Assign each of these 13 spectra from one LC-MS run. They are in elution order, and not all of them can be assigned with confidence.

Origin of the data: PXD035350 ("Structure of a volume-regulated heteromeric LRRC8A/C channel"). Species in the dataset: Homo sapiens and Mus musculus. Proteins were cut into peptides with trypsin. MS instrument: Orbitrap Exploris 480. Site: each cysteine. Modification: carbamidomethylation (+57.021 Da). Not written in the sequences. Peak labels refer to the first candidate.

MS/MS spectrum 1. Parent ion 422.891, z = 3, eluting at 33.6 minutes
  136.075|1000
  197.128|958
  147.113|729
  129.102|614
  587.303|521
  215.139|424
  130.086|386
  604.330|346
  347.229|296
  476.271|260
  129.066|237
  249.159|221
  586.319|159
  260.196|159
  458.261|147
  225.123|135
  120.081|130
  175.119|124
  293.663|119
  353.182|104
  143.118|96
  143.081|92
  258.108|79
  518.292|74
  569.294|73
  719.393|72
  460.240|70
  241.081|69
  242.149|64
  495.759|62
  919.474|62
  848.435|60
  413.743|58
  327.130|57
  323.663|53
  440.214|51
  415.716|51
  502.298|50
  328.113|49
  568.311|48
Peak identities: y(1)-H2O at 129.10, y(1)-NH3 at 130.09, Imm-Y at 136.08, y(1) at 147.11, a(2) at 249.16, y(3) at 347.23, y(7)-H2O^2 at 415.72, y(8)^2 at 460.24, y(9)^2 at 495.76, y(6) at 719.39, y(7) at 848.44, y(8) at 919.47
Candidate: YLAAEEKDTVK
Estimated probability: 99%
Next best: nothing close
Calculated monoisotopic mass: 1265.6503 Da
Share of listed intensity explained: 43%
Backbone bonds with an ion: 6 of 10
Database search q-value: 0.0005
From protein: Centrosomal protein of 120 kDa (CEP120, Q8N960)
Residues: 884-894
Protein's organism: Homo sapiens

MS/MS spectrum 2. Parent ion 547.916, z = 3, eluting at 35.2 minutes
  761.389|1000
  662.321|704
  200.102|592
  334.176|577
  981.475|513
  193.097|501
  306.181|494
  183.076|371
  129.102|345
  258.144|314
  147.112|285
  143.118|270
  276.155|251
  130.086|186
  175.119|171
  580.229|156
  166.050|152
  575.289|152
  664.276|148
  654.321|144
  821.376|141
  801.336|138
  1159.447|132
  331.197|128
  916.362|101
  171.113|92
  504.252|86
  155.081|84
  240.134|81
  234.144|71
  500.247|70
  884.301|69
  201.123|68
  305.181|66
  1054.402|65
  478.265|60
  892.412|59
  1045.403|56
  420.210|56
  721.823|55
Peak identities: y(1)-H2O at 129.10, y(1)-NH3 at 130.09, y(1) at 147.11, b(2)-NH3 at 183.08, b(2) at 200.10, y(2)-H2O at 258.14, y(2) at 276.16, y(10)^2 at 580.23, y(6) at 664.28, y(13)^2 at 721.82, y(7) at 801.34, y(8) at 916.36, y(9) at 1045.40, y(10) at 1159.45
Candidate: AQLGINEDHSEGDEK
Estimated probability: 99%
Next best: nothing close
Calculated monoisotopic mass: 1640.7278 Da
Share of listed intensity explained: 35%
Backbone bonds with an ion: 8 of 14
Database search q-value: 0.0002
From protein: Cytospin-A (SPECC1L, Q69YQ0)
Residues: 211-225
Protein's organism: Homo sapiens
Probable second peptide in the scan: KDQQPGPAGGGGDFPSK/3 at m/z 548.26, with y(2) at 234.14, y(3) at 331.20, y(4) at 478.27, b(4) at 500.25, b(6) at 654.32, y(9) at 821.38, y(10) at 892.41

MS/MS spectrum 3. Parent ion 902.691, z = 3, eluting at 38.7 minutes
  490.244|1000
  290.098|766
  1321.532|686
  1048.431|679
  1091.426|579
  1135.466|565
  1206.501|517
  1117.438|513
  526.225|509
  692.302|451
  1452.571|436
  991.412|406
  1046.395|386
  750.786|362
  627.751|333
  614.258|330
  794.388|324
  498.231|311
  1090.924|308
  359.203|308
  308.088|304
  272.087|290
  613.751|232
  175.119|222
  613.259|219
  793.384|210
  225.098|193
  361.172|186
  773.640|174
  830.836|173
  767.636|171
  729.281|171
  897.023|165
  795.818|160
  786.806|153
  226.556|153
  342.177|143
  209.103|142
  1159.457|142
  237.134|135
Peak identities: y(1) at 175.12, int. AH at 209.10, int. HS at 225.10, int. VH at 237.13, b(3)-H2O at 272.09, b(3) at 290.10, y(3)-NH3 at 342.18, y(3) at 359.20, y(4) at 490.24, a(5) at 498.23, b(5) at 526.23, b(6) at 613.26, b(13)^2 at 627.75, y(6) at 692.30, b(15)^2 at 750.79, y(15)-NH3^2 at 786.81, y(16)^2 at 830.84, p-NH3^3 at 897.02, y(9) at 991.41, b(11) at 1046.40, y(10) at 1048.43, y(22)^2 at 1090.92, y(22)^2 M+1 at 1091.43, b(12) at 1117.44, y(11) at 1135.47, y(23)^2 at 1159.46, y(12) at 1206.50, y(13) at 1321.53, y(14) at 1452.57
Candidate: SSDVHSSGSSDAHMDASGPSDSDMPSR
Estimated probability: 99%
Next best: nothing close
Calculated monoisotopic mass: 2705.0566 Da
Share of listed intensity explained: 82%
Backbone bonds with an ion: 16 of 26
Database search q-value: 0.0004

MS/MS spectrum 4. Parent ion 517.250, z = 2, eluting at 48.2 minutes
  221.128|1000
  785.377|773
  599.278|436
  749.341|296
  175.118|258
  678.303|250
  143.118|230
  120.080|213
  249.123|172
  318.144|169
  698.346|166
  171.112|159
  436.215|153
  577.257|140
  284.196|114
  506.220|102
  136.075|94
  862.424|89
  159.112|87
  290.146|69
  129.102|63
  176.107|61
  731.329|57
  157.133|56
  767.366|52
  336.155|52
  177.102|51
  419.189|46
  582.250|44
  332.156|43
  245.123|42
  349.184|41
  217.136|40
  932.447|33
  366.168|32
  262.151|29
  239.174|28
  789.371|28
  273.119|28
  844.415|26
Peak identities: Imm-F at 120.08, Imm-Y at 136.08, y(1) at 175.12, a(2) at 221.13, y(2)-NH3 at 245.12, b(2) at 249.12, y(2) at 262.15, b(3)-H2O at 318.14, y(3)-NH3 at 332.16, b(3) at 336.16, y(3) at 349.18, y(4)-NH3 at 419.19, y(4) at 436.22, y(5)-NH3 at 582.25, y(5) at 599.28, y(6) at 698.35, y(7)-H2O at 767.37, y(7) at 785.38, y(8) at 932.45
Candidate: TFSVYSSSR
Estimated probability: 99%
Next best: nothing close
Calculated monoisotopic mass: 1032.4876 Da
Share of listed intensity explained: 66%
Backbone bonds with an ion: 8 of 8
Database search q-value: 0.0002
Probable second peptide in the scan: GLLATASEDR/2 at m/z 516.77, with b(2) at 171.11, b(3) at 284.20, y(2) at 290.15, y(4) at 506.22, y(5) at 577.26, y(6) at 678.30, y(7) at 749.34, y(8) at 862.42

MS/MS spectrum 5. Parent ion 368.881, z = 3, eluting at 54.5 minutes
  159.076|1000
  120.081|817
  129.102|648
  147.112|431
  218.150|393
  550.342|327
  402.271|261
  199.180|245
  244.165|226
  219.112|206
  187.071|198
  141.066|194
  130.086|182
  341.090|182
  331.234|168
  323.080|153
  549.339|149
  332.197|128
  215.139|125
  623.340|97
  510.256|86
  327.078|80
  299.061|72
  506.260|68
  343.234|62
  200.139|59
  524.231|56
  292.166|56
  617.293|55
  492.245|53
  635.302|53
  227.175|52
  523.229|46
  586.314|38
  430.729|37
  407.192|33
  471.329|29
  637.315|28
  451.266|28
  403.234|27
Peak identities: y(1)-H2O at 129.10, y(1)-NH3 at 130.09, y(1) at 147.11, a(2) at 199.18, b(2) at 227.18, y(2) at 244.17, y(3) at 343.23, y(7)-H2O^2 at 430.73, y(4) at 471.33
Candidate: LLEDYKVPK
Estimated probability: 99%
Next best: nothing close
Calculated monoisotopic mass: 1103.6227 Da
Share of listed intensity explained: 27%
Backbone bonds with an ion: 5 of 8
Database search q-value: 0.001

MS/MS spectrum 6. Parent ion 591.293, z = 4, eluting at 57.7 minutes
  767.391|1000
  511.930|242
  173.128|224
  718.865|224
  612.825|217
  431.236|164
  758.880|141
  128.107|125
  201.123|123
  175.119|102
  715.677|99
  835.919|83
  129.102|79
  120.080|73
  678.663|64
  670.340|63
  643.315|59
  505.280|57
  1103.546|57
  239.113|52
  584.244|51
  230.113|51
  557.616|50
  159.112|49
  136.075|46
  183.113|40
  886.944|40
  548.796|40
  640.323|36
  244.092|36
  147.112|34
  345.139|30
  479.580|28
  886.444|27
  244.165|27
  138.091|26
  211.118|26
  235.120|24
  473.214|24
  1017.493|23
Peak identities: Imm-F at 120.08, a(2) at 173.13, y(1) at 175.12, b(2)-H2O at 183.11, b(2) at 201.12, int. TH-CO at 211.12, int. TQ at 230.11, int. HP at 235.12, int. TH at 239.11, int. QD at 244.09, int. TQD at 345.14, y(4) at 431.24, y(13)^3 at 479.58, y(9)^2 at 505.28, y(14)^3 at 511.93, y(10)^2 at 548.80, y(15)^3 at 557.62, y(11)^2 at 612.83, y(17)^3 at 640.32, y(6) at 643.32, y(12)^2 at 670.34, y(18)^3 at 678.66, y(13)^2 at 718.87, y(14)-NH3^2 at 758.88, y(14)^2 at 767.39, y(15)^2 at 835.92, y(16)^2 at 886.44, y(16)^2 M+1 at 886.94, y(18)^2 at 1017.49
Candidate: VTQDFTHPPDQSPLRPDAANR
Estimated probability: 99%
Next best: nothing close
Calculated monoisotopic mass: 2361.1462 Da
Share of listed intensity explained: 84%
Backbone bonds with an ion: 14 of 20
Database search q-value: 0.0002
From protein: TBC1 domain family member 2A (TBC1D2, Q9BYX2)
Residues: 425-445
Protein's organism: Homo sapiens

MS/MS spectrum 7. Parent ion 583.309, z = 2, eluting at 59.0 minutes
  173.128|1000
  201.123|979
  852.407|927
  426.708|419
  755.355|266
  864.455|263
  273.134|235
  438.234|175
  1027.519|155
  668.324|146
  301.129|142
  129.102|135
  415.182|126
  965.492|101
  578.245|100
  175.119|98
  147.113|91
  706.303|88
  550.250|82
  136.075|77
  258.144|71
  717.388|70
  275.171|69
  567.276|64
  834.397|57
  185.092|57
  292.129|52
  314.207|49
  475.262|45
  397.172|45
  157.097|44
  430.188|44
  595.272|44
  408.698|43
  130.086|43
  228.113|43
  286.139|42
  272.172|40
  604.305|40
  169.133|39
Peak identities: y(1)-H2O at 129.10, y(1)-NH3 at 130.09, Imm-Y at 136.08, y(1) at 147.11, int. PS-CO at 157.10, a(2) at 173.13, int. PS at 185.09, b(2) at 201.12, y(2)-NH3 at 258.14, y(2) at 275.17, int. PST at 286.14, int. YQ at 292.13, b(3) at 314.21, int. PSTE at 415.18, y(7)^2 at 426.71, y(3) at 438.23, y(4)-NH3 at 550.25, y(4) at 567.28, int. PSTEY at 578.25, y(5) at 668.32, int. PSTEYQ at 706.30, y(6) at 755.36, y(7)-H2O at 834.40, y(7) at 852.41, y(8) at 965.49
Candidate: SLLPSTEYQK
Estimated probability: 99%
Next best: nothing close
Calculated monoisotopic mass: 1164.6027 Da
Share of listed intensity explained: 80%
Backbone bonds with an ion: 8 of 9
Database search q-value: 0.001
From protein: Fas-binding factor 1 (FBF1, Q8TES7)
Residues: 554-563
Protein's organism: Homo sapiens
Probable second peptide in the scan: HYFIEVNSR/2 at m/z 582.79, with y(1) at 175.12, b(2) at 301.13, y(4) at 475.26, y(5) at 604.31, y(6) at 717.39, y(7) at 864.46, y(8) at 1027.52

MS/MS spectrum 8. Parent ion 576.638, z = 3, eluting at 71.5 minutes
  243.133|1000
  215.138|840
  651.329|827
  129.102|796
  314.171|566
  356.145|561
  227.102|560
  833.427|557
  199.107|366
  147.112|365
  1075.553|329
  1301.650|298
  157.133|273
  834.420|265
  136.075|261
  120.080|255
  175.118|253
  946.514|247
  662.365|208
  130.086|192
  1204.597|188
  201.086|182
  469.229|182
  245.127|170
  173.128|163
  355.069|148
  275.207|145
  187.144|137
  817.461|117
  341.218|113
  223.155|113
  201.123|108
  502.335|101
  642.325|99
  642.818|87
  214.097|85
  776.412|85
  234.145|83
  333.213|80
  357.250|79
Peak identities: y(1)-H2O at 129.10, y(1)-NH3 at 130.09, y(1) at 147.11, int. PE-CO at 199.11, int. EA at 201.09, a(2) at 215.14, int. PE at 227.10, b(2) at 243.13, y(2) at 275.21, b(3) at 314.17, int. PEE at 356.15, int. LPEE at 469.23, y(5) at 502.34, y(12)-H2O^2 at 642.33, y(12)-NH3^2 at 642.82, y(12)^2 at 651.33, y(6) at 662.37, y(7) at 776.41, y(8) at 833.43, y(9) at 946.51, y(10) at 1075.55, y(11) at 1204.60, y(12) at 1301.65
Candidate: LEALPEELGNCGGLKK
Estimated probability: 99%
Next best: nothing close
Calculated monoisotopic mass: 1726.8924 Da
Share of listed intensity explained: 76%
Backbone bonds with an ion: 12 of 15
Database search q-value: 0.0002
From protein: Volume-regulated anion channel subunit LRRC8E (LRRC8E, Q6NSJ5)
Residues: 757-772
Protein's organism: Homo sapiens

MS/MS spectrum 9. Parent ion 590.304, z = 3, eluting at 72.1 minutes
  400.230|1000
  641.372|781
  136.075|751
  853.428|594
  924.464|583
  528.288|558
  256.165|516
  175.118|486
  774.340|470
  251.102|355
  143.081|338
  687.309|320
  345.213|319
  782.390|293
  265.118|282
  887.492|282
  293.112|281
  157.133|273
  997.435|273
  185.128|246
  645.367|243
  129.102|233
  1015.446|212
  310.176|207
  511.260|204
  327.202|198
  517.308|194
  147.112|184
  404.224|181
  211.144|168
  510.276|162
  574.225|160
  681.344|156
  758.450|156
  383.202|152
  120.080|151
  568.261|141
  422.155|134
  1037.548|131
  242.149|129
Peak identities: Imm-Y at 136.08, y(1) at 175.12, int. IQ at 242.15, a(2) at 251.10, y(3)-NH3 at 383.20, y(3) at 400.23, y(4)-H2O at 510.28, y(4)-NH3 at 511.26, y(4) at 528.29, b(5) at 574.23, y(5) at 641.37, b(6) at 687.31, b(7) at 774.34, b(10)-H2O at 997.44, b(10) at 1015.45
Candidate: DYASHLSPGSIIQPQR
Estimated probability: 99%
Next best: nothing close
Calculated monoisotopic mass: 1767.8904 Da
Share of listed intensity explained: 48%
Backbone bonds with an ion: 8 of 15
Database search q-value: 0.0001
From protein: Nuclear receptor corepressor 2 (NCOR2, Q9Y618)
Residues: 48-63
Protein's organism: Homo sapiens

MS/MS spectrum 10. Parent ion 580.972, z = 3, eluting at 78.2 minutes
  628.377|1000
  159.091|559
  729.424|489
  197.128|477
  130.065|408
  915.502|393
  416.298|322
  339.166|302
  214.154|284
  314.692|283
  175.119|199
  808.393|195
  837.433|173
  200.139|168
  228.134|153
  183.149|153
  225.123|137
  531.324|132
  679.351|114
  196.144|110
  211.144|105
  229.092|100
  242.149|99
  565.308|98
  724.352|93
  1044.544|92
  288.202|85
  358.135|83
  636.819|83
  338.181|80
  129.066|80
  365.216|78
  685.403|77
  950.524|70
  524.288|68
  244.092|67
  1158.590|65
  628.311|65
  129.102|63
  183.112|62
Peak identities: Imm-W at 159.09, y(1) at 175.12, y(3)-NH3^2 at 200.14, a(2) at 214.15, b(2)-NH3 at 225.12, int. LN at 228.13, int. NN at 229.09, b(2) at 242.15, int. NE at 244.09, y(2) at 288.20, y(5)^2 at 314.69, b(3)-H2O at 338.18, b(3)-NH3 at 339.17, int. NNE at 358.14, y(6)^2 at 365.22, y(3) at 416.30, y(4) at 531.32, b(5)-H2O at 565.31, y(10)-NH3^2 at 628.31, y(5) at 628.38, y(10)^2 at 636.82, b(6)-H2O at 679.35, y(6) at 729.42, b(7)-H2O at 808.39, y(7) at 915.50, y(8) at 1044.54, y(9) at 1158.59
Candidate: QLNLNNEWTPDKLR
Estimated probability: 99%
Next best: nothing close
Calculated monoisotopic mass: 1739.8955 Da
Share of listed intensity explained: 75%
Backbone bonds with an ion: 11 of 13
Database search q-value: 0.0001

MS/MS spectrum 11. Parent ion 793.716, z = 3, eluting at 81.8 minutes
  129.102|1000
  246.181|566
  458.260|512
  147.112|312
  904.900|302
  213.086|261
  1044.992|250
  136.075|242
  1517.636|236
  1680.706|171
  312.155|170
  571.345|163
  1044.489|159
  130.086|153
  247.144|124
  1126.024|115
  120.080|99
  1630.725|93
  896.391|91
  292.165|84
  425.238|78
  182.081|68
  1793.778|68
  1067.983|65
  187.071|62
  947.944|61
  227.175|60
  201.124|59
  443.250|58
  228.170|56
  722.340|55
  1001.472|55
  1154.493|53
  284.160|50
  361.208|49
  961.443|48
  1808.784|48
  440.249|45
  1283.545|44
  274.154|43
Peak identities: Imm-F at 120.08, y(1)-H2O at 129.10, y(1)-NH3 at 130.09, Imm-Y at 136.08, y(1) at 147.11, int. SI at 201.12, int. PD at 213.09, y(2)-H2O at 228.17, y(2) at 246.18, b(2)-H2O at 274.15, b(2) at 292.17, int. PDV at 312.16, y(3) at 361.21, int. IPDV at 425.24, y(4)-H2O at 440.25, y(4) at 458.26, y(5) at 571.35, b(12)^2 at 722.34, b(15)-NH3^2 at 896.39, b(15)^2 at 904.90, b(16)^2 at 961.44, y(18)^2 at 1044.49, y(18)^2 M+1 at 1044.99, y(19)^2 at 1126.02, b(15) at 1808.78
Candidate: KYSFESIREESSYSDIPDVK
Estimated probability: 90%
Next best: nothing close
Calculated monoisotopic mass: 2378.1278 Da
Share of listed intensity explained: 80%
Backbone bonds with an ion: 8 of 19
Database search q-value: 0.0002

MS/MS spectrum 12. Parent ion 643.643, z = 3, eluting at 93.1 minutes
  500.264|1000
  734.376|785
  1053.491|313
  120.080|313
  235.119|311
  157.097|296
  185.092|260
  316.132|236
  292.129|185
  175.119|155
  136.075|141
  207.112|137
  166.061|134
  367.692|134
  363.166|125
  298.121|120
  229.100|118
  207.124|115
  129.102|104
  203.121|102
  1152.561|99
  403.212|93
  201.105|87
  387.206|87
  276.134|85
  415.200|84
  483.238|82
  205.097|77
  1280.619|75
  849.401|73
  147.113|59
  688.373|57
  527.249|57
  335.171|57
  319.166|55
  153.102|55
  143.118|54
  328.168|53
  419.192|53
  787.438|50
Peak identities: Imm-F at 120.08, a(2) at 157.10, y(1) at 175.12, b(2) at 185.09, int. PM-CO at 201.11, int. FG at 205.10, int. PH-CO at 207.12, int. PM at 229.10, int. PH at 235.12, int. FGA at 276.13, int. SFG at 292.13, b(3)-H2O at 298.12, b(3) at 316.13, y(5)^2 at 319.17, int. PMV at 328.17, int. SFGA at 363.17, y(6)^2 at 367.69, a(4) at 387.21, y(3) at 403.21, b(4) at 415.20, int. VGFD at 419.19, y(4)-NH3 at 483.24, y(4) at 500.26, y(9)^2 at 527.25, y(6) at 734.38, y(7) at 849.40, y(9) at 1053.49, y(10) at 1152.56, y(12) at 1280.62
Candidate: SPMVSFGAVGFDPHPPMR
Estimated probability: 99%
Next best: nothing close
Calculated monoisotopic mass: 1927.9073 Da
Share of listed intensity explained: 85%
Backbone bonds with an ion: 12 of 17
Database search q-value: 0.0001

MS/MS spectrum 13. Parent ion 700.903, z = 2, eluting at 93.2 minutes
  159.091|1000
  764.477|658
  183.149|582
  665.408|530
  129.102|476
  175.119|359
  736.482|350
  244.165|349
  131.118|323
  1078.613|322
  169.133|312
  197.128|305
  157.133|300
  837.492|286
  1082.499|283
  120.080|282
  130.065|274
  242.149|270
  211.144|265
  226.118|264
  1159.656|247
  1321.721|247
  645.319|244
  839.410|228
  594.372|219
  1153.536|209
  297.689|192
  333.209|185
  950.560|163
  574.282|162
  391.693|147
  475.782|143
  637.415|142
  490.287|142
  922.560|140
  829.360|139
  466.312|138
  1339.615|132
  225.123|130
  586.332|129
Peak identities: y(1)-H2O at 129.10, b(2)-NH3 at 225.12, b(2) at 242.15, y(4) at 490.29, y(10) at 1159.66
Candidate: LQSEINLLTLEK
Estimated probability: 60%
Next best: nothing close
Probable second peptide in the scan: RIPVQAVWAGWGHASENPK/3 at m/z 701.70, with y(2) at 244.17, b(4) at 466.31, y(5) at 574.28, b(5) at 594.37, y(6) at 645.32, b(6) at 665.41, b(7) at 764.48, b(8) at 950.56, b(10) at 1078.61, y(10) at 1082.50, y(11) at 1153.54, b(12) at 1321.72, y(12) at 1339.62